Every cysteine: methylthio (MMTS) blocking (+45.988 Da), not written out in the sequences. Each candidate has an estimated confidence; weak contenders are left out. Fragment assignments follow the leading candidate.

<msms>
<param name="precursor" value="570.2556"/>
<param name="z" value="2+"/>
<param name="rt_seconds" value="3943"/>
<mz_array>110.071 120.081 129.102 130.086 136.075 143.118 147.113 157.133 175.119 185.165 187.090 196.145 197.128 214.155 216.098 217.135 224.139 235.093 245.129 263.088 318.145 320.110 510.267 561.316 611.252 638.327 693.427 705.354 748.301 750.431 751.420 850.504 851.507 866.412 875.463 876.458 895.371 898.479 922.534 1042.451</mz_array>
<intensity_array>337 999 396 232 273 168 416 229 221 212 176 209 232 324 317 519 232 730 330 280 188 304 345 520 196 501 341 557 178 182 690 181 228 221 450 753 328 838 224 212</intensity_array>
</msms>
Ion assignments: 110.07: imm H; 120.08: imm F; 129.10: y1-H2O; 130.09: y1-NH3; 147.11: y1; 217.14: a2; 245.13: b2; 611.25: y5; 748.30: y6; 895.37: y7; 1042.45: y8
Peptide matches:
  PFFHSLCDK (prob. 0.90)
PTMs: only the fixed ones; Theoretical neutral mass: 1138.4940 Da; Explained intensity: 29%; Bond coverage: 5 of 8; Residues the ladder does not order: S5-D8

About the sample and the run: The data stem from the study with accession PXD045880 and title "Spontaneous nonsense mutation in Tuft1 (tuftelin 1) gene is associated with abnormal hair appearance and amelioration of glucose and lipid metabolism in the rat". This one is from Rattus norvegicus. Proteolysis: trypsin. Acquisition: HCD on Orbitrap Exploris 480.